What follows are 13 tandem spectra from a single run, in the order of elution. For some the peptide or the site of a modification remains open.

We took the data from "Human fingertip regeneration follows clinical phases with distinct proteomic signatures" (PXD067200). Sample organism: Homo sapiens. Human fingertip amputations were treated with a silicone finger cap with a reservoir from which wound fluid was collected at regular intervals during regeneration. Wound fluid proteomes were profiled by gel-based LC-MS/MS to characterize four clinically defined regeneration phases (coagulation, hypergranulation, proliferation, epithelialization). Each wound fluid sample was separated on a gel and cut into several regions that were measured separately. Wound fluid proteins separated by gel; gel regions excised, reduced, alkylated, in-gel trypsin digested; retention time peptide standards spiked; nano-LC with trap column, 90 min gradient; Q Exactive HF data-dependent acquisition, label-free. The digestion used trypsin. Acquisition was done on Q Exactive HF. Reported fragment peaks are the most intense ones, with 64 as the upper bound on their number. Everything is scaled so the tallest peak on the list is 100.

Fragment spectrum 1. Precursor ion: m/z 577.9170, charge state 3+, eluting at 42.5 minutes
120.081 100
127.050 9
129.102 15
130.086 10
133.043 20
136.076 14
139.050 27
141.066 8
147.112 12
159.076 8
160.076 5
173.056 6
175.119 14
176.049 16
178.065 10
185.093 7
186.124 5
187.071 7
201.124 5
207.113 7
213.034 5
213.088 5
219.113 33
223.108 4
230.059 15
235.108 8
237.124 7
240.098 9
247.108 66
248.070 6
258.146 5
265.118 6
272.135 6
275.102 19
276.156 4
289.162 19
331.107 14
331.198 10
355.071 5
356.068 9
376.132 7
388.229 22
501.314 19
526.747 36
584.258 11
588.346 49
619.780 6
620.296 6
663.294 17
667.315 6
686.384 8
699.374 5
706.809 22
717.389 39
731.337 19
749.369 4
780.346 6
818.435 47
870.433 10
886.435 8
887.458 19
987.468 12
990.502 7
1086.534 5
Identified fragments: 175.119 [y1] | 289.162 [y2] | 667.315 [y5] | 526.747 [y8²⁺] | 584.258 [y9²⁺] | 619.780 [y10²⁺] | 663.294 [y11²⁺] | 706.809 [y12²⁺] | 780.346 [y13²⁺] | 173.056 [b2] | 272.135 [y2-NH3] | 120.081 [imm(F)] | 136.076 [imm(Y)]
Plausible peptides: {"GDFSSAN(deam)NRDNTYNR": "95%"}
Precursor mass error: +2.7 ppm | Matched intensity: 28% | Bonds covered: 9 of 14 | Source protein: Fibrinogen alpha chain (FGA, P02671) | Taxon: Homo sapiens | Stretches of unproven order: G1-D2, N8-D10, N11-Y13

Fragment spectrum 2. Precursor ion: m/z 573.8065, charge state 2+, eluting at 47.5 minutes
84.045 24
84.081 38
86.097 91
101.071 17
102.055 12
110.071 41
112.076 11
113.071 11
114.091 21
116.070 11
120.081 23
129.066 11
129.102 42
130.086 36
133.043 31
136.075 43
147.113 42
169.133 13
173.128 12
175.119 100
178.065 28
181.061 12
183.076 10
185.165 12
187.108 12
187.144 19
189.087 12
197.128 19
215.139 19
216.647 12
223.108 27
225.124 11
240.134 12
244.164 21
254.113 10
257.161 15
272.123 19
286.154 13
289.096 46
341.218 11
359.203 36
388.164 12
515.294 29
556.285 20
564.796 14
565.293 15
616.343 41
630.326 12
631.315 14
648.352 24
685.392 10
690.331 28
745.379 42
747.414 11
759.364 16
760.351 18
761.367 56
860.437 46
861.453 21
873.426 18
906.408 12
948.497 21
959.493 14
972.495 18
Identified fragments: 175.119 [y1] | 648.352 [y5] | 747.414 [y6] | 861.453 [y7] | 948.497 [y8] | 286.154 [b2] | 760.351 [b6] | 873.426 [b7] | 972.495 [b8] | 257.161 [y2-NH3] | 631.315 [y5-NH3] | 564.796 [prec-H2O²⁺] | 565.293 [prec-NH3²⁺] | 86.097 [imm(L/I)] | 133.043 [imm(C(cam))]
Plausible peptides: {"(ac)-RSNVC(cam)TLVR": "80%"}

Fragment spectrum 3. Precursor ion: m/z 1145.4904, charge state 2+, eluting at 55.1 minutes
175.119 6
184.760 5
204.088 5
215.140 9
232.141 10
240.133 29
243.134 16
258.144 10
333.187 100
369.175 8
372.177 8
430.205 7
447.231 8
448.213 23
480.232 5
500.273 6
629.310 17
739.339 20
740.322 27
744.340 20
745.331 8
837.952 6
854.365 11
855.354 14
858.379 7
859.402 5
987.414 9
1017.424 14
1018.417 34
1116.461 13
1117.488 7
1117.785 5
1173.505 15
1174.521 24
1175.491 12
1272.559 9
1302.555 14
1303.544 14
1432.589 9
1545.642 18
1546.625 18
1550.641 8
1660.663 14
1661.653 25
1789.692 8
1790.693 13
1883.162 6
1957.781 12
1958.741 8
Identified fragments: 175.119 [y1] | 232.141 [y2] | 333.187 [y3] | 448.213 [y4] | 740.322 [y6] | 855.354 [y7] | 1018.417 [y8] | 1117.488 [y9] | 1174.521 [y10] | 1303.544 [y11] | 1432.589 [y12] | 1546.625 [y13] | 1661.653 [y14] | 1790.693 [y15] | 243.134 [b2] | 372.177 [b3] | 500.273 [b4] | 629.310 [b5] | 744.340 [b6] | 858.379 [b7] | 987.414 [b8] | 1116.461 [b9] | 1173.505 [b10] | 1272.559 [b11] | 1550.641 [b13] | 1957.781 [b16] | 430.205 [y4-H2O] | 215.140 [a2] | 240.133 [int. EK-H2O] | 258.144 [int. EK]
Plausible peptides: {"LEEKEDNEEGVYDYEN(deam)TGR": "98%"}
Precursor mass error: +4.6 ppm | Matched intensity: 74% | Bonds covered: 16 of 18 | Source protein: Filaggrin (FLG, P20930) | Taxon: Homo sapiens | Stretches of unproven order: L1-E2, Y14-E15

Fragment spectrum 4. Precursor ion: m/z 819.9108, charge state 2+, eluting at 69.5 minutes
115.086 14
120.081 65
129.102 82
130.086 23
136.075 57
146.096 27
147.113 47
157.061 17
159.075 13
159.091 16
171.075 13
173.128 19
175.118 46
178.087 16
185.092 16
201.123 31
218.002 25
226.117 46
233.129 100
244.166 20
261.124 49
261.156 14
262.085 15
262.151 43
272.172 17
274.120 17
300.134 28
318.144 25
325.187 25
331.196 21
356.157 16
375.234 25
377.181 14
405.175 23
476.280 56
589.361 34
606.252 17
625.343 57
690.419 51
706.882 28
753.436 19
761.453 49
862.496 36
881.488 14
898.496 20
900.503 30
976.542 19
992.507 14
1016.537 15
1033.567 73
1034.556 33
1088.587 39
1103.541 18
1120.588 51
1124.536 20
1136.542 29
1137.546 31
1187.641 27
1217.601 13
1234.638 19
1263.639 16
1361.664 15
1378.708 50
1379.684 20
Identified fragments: 175.118 [y1] | 262.151 [y2] | 375.234 [y3] | 476.280 [y4] | 589.361 [y5] | 690.419 [y6] | 761.453 [y7] | 862.496 [y8] | 976.542 [y9] | 1033.567 [y10] | 1120.588 [y11] | 1234.638 [y12] | 1378.708 [y14] | 261.124 [b2] | 318.144 [b3] | 405.175 [b4] | 606.252 [b6] | 1016.537 [y10-NH3] | 1217.601 [y12-NH3] | 1361.664 [y14-NH3] | 300.134 [b3-H2O] | 146.096 [a1] | 233.129 [a2] | 377.181 [a4] | 173.128 [int. IS-CO] | 201.123 [int. IS] | 120.081 [imm(F)]
Plausible peptides: {"(+26)-FSGSNSGNTATLTISR": "80%"}

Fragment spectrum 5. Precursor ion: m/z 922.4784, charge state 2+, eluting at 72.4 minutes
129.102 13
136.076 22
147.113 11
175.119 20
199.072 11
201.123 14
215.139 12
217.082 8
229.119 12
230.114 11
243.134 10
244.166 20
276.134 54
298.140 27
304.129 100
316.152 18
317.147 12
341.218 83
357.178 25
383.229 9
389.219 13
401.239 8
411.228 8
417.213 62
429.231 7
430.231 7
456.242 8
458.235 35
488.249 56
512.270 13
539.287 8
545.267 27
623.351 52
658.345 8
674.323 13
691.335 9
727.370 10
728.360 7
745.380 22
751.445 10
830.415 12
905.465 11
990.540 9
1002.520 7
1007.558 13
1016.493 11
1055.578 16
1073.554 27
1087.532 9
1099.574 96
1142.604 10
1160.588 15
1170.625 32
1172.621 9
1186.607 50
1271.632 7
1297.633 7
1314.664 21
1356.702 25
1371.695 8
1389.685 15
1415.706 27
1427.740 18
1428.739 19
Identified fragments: 147.113 [y1] | 244.166 [y2] | 341.218 [y3] | 623.351 [y6] | 751.445 [y7] | 1007.558 [y9] | 1170.625 [y10] | 1356.702 [y11] | 1427.740 [y12] | 304.129 [b2] | 417.213 [b3] | 488.249 [b4] | 674.323 [b5] | 129.102 [y1-H2O] | 990.540 [y9-NH3] | 276.134 [a2] | 389.219 [a3] | 136.076 [imm(Y)] | 1428.739 [y12 iso1]
Plausible peptides: {"(+26)-NYLAWYQQKPGQPPK": "90%"}
Precursor mass error: +0.3 ppm | Matched intensity: 46% | Bonds covered: 10 of 14 | Source protein: Immunoglobulin kappa variable 4-1 (IGKV4-1, P06312) | Taxon: Homo sapiens | Stretches of unproven order: N1-Y2, P10-Q12

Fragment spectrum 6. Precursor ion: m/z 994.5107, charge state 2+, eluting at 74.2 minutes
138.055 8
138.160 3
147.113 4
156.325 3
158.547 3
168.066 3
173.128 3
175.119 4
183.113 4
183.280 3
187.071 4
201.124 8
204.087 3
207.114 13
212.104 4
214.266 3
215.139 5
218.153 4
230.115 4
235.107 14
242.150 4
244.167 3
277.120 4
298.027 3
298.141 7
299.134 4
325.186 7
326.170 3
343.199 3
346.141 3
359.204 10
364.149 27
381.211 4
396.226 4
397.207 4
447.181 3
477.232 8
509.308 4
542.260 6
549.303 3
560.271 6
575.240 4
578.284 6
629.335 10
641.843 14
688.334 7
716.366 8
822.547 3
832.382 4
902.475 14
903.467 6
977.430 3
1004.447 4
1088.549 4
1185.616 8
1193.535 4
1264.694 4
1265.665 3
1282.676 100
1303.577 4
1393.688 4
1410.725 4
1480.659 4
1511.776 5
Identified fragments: 175.119 [y1] | 1282.676 [y10] | 641.843 [y10²⁺] | 1410.725 [y11] | 1511.776 [y12] | 364.149 [b3] | 477.232 [b4] | 578.284 [b5] | 1265.665 [y10-NH3] | 1393.688 [y11-NH3] | 346.141 [b3-H2O] | 560.271 [b5-H2O] | 688.334 [b6-H2O] | 207.114 [int. AY-CO] | 212.104 [int. TQ-H2O] | 215.139 [int. LT] | 230.115 [int. TQ] | 235.107 [int. AY] | 242.150 [int. QL]
Plausible peptides: {"EAYLTQLM(ox)IIKNS(fo)TYR": "20%", "EAYLTQLM(ox)IIKNST(fo)YR": "15%"}
The site of the modification is ambiguous.

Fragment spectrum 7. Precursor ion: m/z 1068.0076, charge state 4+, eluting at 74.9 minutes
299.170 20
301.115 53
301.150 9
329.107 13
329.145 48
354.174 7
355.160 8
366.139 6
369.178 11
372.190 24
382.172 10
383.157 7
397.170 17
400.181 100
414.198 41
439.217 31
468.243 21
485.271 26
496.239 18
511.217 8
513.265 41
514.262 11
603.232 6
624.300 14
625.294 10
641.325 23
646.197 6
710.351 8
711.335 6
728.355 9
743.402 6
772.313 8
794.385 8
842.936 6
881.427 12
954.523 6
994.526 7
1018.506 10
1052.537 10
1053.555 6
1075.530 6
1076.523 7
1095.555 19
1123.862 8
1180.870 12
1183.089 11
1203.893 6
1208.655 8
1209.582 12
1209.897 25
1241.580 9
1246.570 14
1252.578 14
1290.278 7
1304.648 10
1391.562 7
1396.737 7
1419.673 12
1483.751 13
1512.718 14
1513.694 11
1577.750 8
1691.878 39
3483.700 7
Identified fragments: -
Plausible peptides: unassigned

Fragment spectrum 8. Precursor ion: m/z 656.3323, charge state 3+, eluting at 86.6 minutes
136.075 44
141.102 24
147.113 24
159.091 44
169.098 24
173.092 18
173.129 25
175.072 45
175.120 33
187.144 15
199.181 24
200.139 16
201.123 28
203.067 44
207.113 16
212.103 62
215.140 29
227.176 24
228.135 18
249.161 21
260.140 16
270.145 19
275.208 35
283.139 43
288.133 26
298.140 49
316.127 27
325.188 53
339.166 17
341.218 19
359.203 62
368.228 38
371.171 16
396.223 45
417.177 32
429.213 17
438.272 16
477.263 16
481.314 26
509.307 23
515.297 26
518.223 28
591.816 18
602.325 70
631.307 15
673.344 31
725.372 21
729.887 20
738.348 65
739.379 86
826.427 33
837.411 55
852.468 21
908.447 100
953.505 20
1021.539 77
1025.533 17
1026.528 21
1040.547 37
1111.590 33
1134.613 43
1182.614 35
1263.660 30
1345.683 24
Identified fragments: -
Plausible peptides: no confident match

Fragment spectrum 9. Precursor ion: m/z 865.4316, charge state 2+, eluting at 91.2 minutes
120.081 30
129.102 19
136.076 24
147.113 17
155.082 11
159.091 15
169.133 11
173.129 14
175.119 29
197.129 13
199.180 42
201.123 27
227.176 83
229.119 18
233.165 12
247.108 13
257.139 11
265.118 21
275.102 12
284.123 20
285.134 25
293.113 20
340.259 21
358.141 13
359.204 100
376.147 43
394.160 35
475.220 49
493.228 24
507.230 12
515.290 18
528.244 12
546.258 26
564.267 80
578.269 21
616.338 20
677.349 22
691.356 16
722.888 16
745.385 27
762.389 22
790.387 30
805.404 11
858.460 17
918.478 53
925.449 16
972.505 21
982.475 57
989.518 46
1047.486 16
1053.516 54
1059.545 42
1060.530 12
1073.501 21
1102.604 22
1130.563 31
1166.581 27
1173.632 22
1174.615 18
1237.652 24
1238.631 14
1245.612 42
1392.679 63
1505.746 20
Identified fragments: 175.119 [y1] | 507.230 [y4] | 578.269 [y5] | 691.356 [y6] | 762.389 [y7] | 925.449 [y8] | 982.475 [y9] | 1053.516 [y10] | 1166.581 [y11] | 1237.652 [y12] | 293.113 [b2] | 394.160 [b3] | 493.228 [b4] | 564.267 [b5] | 677.349 [b6] | 805.404 [b8] | 918.478 [y9-CH4SO] | 989.518 [y10-CH4SO] | 1102.604 [y11-CH4SO] | 1173.632 [y12-CH4SO] | 275.102 [b2-H2O] | 376.147 [b3-H2O] | 475.220 [b4-H2O] | 546.258 [b5-H2O] | 265.118 [a2] | 136.076 [imm(Y)]
Plausible peptides: {"(ac)-SYTVAIAGYALAQM(ox)GR": "85%"}
Precursor mass error: -1.1 ppm | Matched intensity: 45% | Bonds covered: 12 of 15 | Source protein: Complement C3 (C3, P01024) | Taxon: Homo sapiens | Stretches of unproven order: S1-Y2, Q13-G15

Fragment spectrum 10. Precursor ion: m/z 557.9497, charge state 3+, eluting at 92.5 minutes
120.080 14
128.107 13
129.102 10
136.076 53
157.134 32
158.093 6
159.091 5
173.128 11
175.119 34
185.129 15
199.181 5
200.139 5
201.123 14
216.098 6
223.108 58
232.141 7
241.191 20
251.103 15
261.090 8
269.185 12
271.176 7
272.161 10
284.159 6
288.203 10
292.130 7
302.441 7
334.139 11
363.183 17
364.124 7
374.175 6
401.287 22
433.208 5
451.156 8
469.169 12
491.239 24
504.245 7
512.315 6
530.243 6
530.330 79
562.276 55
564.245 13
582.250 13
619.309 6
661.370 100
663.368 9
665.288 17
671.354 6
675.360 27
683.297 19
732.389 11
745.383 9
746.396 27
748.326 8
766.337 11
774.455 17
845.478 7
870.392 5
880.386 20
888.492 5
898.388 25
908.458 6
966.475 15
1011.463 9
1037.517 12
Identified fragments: 175.119 [y1] | 288.203 [y2] | 401.287 [y3] | 530.330 [y4] | 661.370 [y5] | 774.455 [y6] | 888.492 [y7] | 469.169 [b4] | 582.250 [b5] | 683.297 [b6] | 898.388 [b8] | 1011.463 [b9] | 158.093 [y1-NH3] | 271.176 [y2-NH3] | 512.315 [y4-H2O] | 364.124 [b3-H2O] | 451.156 [b4-H2O] | 564.245 [b5-H2O] | 665.288 [b6-H2O] | 766.337 [b7-H2O] | 880.386 [b8-H2O] | 870.392 [a8] | 173.128 [int. SL-CO] | 201.123 [int. SL] | 216.098 [int. TN] | 261.090 [int. ME] | 374.175 [int. IME]
Plausible peptides: {"(ac)-DSHSLTTNIMEILR": "80%"}

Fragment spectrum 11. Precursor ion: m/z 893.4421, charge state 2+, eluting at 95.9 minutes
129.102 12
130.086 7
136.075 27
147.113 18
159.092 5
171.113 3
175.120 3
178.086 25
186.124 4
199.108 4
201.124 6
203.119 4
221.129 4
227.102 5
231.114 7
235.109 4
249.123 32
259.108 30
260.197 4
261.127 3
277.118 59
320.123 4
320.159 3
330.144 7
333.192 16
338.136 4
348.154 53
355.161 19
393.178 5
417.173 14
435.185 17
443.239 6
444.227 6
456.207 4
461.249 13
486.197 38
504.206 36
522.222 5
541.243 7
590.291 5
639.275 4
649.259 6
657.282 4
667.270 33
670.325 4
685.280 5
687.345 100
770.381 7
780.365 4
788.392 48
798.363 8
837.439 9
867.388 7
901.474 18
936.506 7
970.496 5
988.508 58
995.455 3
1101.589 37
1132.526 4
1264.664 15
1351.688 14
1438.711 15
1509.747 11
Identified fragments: 147.113 [y1] | 333.192 [y2] | 461.249 [y3] | 590.291 [y4] | 687.345 [y5] | 788.392 [y6] | 901.474 [y7] | 988.508 [y8] | 1101.589 [y9] | 1264.664 [y10] | 1351.688 [y11] | 1438.711 [y12] | 1509.747 [y13] | 277.118 [b2] | 348.154 [b3] | 435.185 [b4] | 522.222 [b5] | 685.280 [b6] | 798.363 [b7] | 129.102 [y1-H2O] | 130.086 [y1-NH3] | 443.239 [y3-H2O] | 444.227 [y3-NH3] | 670.325 [y5-NH3] | 770.381 [y6-H2O] | 970.496 [y8-H2O] | 259.108 [b2-H2O] | 330.144 [b3-H2O] | 417.173 [b4-H2O] | 504.206 [b5-H2O] | 667.270 [b6-H2O] | 867.388 [b8-H2O] | 178.086 [a1] | 249.123 [a2] | 320.159 [a3] | 657.282 [a6] | 171.113 [int. TP-CO] | 199.108 [int. TP] | 201.124 [int. LS] | 227.102 [int. PE] | 320.123 [int. SSY-H2O] | 338.136 [int. SSY] | 355.161 [int. PEQ] | 456.207 [int. TPEQ] | 541.243 [int. PEQW] | 136.075 [imm(Y)] | 159.092 [imm(W)]
Plausible peptides: {"(ac)-YAASSYLSLTPEQWK": "85%"}
Precursor mass error: +4.2 ppm | Matched intensity: 88% | Bonds covered: 13 of 14 | Stretches of unproven order: Y1-A2

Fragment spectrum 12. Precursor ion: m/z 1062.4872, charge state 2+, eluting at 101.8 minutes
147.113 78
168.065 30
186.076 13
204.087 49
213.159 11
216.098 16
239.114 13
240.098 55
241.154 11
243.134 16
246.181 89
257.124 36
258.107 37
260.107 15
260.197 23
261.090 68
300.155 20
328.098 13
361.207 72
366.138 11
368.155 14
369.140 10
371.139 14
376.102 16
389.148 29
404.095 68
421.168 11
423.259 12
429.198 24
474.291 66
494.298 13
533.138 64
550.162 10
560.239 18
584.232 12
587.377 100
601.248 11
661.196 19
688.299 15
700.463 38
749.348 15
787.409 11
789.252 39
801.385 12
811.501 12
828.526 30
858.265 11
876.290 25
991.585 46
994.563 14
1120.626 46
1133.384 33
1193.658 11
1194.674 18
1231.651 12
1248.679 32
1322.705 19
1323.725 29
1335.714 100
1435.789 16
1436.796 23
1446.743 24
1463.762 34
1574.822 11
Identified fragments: 147.113 [y1] | 246.181 [y2] | 361.207 [y3] | 474.291 [y4] | 587.377 [y5] | 700.463 [y6] | 828.526 [y7] | 991.585 [y8] | 1120.626 [y9] | 1248.679 [y10] | 1335.714 [y11] | 1463.762 [y12] | 1574.822 [y13] | 550.162 [b4] | 661.196 [b5] | 789.252 [b6] | 876.290 [b7] | 1133.384 [b9] | 811.501 [y7-NH3] | 1231.651 [y10-NH3] | 1446.743 [y12-NH3] | 858.265 [b7-H2O] | 216.098 [int. QS] | 240.098 [int. Q(-nh3)Q] | 258.107 [int. QE] | 261.090 [int. EM] | 369.140 [int. EQ(-nh3)Q] | 421.168 [int. QEY]
Plausible peptides: {"C(cam)EMEQ(-nh3)QSQEYQILLDVK": "25%"}

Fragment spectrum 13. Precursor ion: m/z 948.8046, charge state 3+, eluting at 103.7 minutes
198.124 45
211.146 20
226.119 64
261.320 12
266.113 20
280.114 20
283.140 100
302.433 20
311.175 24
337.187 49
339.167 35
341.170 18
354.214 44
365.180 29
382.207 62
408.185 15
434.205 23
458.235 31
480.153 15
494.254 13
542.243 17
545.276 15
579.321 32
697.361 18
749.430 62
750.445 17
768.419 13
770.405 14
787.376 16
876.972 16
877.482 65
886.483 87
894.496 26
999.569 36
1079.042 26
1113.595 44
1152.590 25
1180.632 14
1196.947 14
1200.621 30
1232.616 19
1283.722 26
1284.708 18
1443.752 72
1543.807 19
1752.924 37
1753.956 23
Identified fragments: 579.321 [y5] | 749.430 [y7] | 886.483 [y8] | 999.569 [y9] | 1283.722 [y12] | 1443.752 [y13] | 876.972 [y16²⁺] | 226.119 [b2] | 283.140 [b3] | 382.207 [b4] | 542.243 [b5] | 266.113 [b3-NH3] | 365.180 [b4-NH3] | 198.124 [a2] | 354.214 [a4] | 211.146 [int. PL] | 480.153 [int. C(cam)FGD]
Plausible peptides: {"(+26)-QAGVC(cam)FGDSGSPLVC(cam)NGLIHGIASFVR": "40%"}